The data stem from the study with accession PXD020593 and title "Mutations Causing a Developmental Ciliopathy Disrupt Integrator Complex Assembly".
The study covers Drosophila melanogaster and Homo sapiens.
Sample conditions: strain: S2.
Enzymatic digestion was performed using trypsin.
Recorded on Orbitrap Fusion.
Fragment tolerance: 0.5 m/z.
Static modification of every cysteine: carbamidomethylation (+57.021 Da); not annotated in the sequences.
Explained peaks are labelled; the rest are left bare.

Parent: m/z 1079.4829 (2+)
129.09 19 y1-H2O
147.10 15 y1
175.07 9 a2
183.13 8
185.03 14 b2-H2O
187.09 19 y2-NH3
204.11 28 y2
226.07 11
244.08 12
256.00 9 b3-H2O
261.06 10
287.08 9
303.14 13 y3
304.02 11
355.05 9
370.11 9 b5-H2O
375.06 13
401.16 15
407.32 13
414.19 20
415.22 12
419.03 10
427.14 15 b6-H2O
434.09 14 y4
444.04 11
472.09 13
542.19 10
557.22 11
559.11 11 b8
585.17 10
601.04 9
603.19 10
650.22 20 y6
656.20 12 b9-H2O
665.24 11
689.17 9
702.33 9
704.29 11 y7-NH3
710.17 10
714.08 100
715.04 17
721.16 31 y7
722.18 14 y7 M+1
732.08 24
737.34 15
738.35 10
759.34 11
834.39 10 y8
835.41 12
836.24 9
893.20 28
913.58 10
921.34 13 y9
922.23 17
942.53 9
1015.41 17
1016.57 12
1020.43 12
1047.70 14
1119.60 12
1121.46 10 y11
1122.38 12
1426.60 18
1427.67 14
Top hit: DSAGGGGGDFSESLSIASEMVGK
Estimated confidence: firm, 99%
Modified residues: none | Monoisotopic mass: 2156.9532 Da | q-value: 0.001 | Precursor neutral mass: 2156.951 Da | Stretches of unproven order: D1-G8, D9-E12, S13-L14, S18-E19